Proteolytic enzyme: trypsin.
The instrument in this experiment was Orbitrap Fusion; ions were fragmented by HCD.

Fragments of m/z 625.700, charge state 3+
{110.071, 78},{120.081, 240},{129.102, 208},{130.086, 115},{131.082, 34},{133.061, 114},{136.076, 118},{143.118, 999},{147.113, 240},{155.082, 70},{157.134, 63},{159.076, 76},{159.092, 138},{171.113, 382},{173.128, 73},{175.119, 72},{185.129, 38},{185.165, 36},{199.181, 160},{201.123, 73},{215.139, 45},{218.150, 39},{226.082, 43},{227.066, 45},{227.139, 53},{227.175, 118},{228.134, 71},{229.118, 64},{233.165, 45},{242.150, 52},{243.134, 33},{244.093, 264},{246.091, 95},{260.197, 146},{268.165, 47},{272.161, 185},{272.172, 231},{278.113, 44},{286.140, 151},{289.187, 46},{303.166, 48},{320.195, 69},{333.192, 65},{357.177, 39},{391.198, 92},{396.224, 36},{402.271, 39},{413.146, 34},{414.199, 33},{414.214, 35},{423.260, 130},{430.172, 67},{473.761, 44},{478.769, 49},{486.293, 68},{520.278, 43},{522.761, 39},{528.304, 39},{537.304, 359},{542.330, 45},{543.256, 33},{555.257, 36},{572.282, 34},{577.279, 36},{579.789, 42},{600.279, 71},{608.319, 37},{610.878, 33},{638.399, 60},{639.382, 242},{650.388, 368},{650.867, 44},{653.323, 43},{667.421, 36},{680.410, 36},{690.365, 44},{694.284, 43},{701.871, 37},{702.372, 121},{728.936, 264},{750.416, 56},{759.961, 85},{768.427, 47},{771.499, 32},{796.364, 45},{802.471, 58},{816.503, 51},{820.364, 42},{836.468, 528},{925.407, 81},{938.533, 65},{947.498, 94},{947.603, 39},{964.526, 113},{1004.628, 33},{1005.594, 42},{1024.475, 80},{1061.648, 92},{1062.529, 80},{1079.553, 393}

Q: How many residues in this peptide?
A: Length: 19 residues.

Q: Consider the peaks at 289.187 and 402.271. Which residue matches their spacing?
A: The gap amounts to 113.084; the matching residue is leucine or isoleucine (L/I) at residue mass 113.084.

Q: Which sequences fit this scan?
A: SAIFPGIQGGPLVHVIAAK
Posterior probability: 99%

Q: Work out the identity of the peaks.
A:
y1+ 147.113
y2+ 218.150
y3+ 289.187
y4+ 402.271
y6+ 638.399
y9+ 947.603
y10+ 1004.628
y11+ 1061.648
y14++ 680.410
y15++ 728.936
y16++ 802.471
b2+ 159.076
b3+ 272.161
y1-H2O+ 129.102
y1-NH3+ 130.086
y2-NH3+ 201.123
a2+ 131.082
immonium H 110.071
immonium F 120.081

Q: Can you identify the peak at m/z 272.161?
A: That peak, m/z 272.161, is b3+: the first 3 residues (SAI), charge 1+.

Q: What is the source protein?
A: Serine hydroxymethyltransferase (glyA1, A0AA86ALX2, Sulfurospirillum multivorans), residues 248 to 266 (shared; other genes: 1).

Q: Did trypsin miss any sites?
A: Missed sites: 0.